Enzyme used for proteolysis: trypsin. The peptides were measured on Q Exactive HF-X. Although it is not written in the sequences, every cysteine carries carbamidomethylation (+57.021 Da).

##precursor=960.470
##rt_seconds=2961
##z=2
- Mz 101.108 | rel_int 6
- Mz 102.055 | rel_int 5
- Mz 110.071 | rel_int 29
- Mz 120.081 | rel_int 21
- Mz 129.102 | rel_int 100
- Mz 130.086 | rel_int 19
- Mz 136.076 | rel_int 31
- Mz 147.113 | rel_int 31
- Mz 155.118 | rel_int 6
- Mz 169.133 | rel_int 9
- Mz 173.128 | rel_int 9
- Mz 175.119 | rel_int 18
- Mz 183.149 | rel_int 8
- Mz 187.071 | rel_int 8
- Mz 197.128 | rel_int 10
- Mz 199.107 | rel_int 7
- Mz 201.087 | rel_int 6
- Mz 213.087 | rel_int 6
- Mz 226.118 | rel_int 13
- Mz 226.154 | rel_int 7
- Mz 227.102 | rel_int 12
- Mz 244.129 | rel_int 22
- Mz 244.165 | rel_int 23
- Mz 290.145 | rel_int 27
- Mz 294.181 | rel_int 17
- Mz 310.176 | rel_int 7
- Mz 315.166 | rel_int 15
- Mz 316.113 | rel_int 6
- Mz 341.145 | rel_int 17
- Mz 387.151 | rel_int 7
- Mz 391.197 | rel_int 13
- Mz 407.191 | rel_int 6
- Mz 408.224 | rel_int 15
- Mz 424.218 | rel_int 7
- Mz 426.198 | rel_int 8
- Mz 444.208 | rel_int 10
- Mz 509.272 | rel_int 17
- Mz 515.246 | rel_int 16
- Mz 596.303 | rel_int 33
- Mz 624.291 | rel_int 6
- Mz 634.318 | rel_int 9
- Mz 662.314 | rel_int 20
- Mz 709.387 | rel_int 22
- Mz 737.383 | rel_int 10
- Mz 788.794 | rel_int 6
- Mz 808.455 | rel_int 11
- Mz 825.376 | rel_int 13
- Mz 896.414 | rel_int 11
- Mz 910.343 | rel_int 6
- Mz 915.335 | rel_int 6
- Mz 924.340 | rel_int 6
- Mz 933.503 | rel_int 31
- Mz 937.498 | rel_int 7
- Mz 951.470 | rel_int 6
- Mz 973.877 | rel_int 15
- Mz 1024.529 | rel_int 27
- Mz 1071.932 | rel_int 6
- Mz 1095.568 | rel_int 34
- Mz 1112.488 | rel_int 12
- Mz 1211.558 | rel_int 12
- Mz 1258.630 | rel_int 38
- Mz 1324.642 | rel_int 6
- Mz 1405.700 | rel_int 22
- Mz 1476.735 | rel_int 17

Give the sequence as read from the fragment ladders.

Precursor at m/z 960.470 and 2+, hence neutral mass 1918.925 Da.

The y ladder begins at 19.018 (water plus a proton) and is read from the C-terminus:
y1 147.113: +128.095 = K
y2 294.181: +147.068 = F
y3 408.224: +114.043 = N
y4 509.272: +101.048 = T
y5 596.303: +87.031 = S
y6 709.387: +113.084 = L/I
y7 808.455: +99.068 = V
y8 937.498: +129.043 = E
y9 1024.529: +87.031 = S
y10 1095.568: +71.039 = A
y11 1258.630: +163.062 = Y
y12 1405.700: +147.070 = F
y13 1476.735: +71.035 = A
Between the last y ion and the whole peptide (MH+): 443.20 = a gap of unknown composition

Beginning at a proton (1.007), read the b ions from the N-terminus:
b2 244.129: +243.122 = a mass that would fit D + K, or R + S
b3 315.166: +71.037 = A
b4 444.208: +129.042 = E
b5 515.246: +71.038 = A
b6 662.314: +147.068 = F
b7 825.376: +163.062 = Y
b8 896.414: +71.038 = A
b10 1112.488: +216.074 = a mass that would fit D + T, or E + S
b11 1211.558: +99.070 = V
b12 1324.642: +113.084 = L/I

So far the sequence reads <gap 243.122>AEAFYASEVLSTNFK, with masses in place of the unread parts. L = Leu or Ile.

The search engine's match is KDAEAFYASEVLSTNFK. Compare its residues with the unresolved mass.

243.122 = KD (calculated 243.122)
Its calculated mass is 1918.931 Da, and the precursor gives 1918.925.

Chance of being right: 0.99
Identified fragments: 101.108 [a1], 102.055 [imm. E], 120.081 [imm. F], 129.102 [y1-H2O], 130.086 [y1-NH3], 136.076 [imm. Y], 147.113 [y1], 187.071 [int(DA)], 201.087 [int(AE)], 226.118 [b2-H2O], 227.102 [b2-NH3], 244.129 [b2], 294.181 [y2], 315.166 [b3], 316.113 [int(DAE)], 387.151 [int(DAEA)], 391.197 [y3-NH3], 408.224 [y3], 426.198 [b4-H2O], 444.208 [b4], 509.272 [y4], 515.246 [b5], 596.303 [y5], 634.318 [a6], 662.314 [b6], 709.387 [y6], 808.455 [y7], 825.376 [b7], 896.414 [b8], 937.498 [y8], 951.470 [precursor-H2O(2+)], 1024.529 [y9], 1095.568 [y10], 1112.488 [b10], 1211.558 [b11], 1258.630 [y11], 1324.642 [b12], 1405.700 [y12], 1476.735 [y13]